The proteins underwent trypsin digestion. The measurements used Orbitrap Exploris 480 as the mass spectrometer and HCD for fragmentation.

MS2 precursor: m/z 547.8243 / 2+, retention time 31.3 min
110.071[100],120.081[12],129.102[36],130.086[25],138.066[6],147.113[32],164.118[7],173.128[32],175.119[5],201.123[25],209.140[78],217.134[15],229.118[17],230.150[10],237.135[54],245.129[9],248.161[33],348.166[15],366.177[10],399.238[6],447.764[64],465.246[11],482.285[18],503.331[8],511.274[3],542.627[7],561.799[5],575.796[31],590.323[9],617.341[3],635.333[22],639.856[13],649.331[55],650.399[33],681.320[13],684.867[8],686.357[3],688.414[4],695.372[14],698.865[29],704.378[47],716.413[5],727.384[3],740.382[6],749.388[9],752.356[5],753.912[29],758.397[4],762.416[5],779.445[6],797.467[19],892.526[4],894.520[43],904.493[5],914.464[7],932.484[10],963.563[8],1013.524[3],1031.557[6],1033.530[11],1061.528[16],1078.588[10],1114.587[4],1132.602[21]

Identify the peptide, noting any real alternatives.
* SIPFFSKLR (prob. 0.99)

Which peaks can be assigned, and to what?
120.081 [Imm-F], 173.128 [a2], 175.119 [y1], 201.123 [b2], 399.238 [y6(2+)], 447.764 [y7(2+)], 503.331 [y4], 650.399 [y5], 797.467 [y6], 894.520 [y7]
Looks chimeric with: HVEVTDAIREFVTK (3+, m/z 548.63): 147.113 [y1], 237.135 [b2], 248.161 [y2], 366.177 [b3], 465.246 [b4], 681.320 [b6], 752.356 [b7], 779.445 [y6], 892.526 [y7], 963.563 [y8], 1078.588 [y9]